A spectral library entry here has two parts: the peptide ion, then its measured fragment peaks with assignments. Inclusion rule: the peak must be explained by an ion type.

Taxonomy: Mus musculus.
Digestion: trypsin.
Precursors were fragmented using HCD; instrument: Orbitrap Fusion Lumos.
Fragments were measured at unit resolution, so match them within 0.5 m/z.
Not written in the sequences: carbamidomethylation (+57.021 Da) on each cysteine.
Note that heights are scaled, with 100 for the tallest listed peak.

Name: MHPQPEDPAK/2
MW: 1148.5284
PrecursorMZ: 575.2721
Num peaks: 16
110.31 6 immonium H
129.30 8 y1-H2O
201.23 2 y2-NH3
218.29 4 y2
241.23 18 a2
252.28 22 b2-NH3
269.39 100 b2
297.26 2 y3-H2O
315.32 43 y3
412.37 2 y4-H2O
430.37 7 y4
441.34 11 y8++
494.32 5 b4
509.86 8 y9++
656.34 36 y6
657.51 9 y6 iso1
Probability: 0.99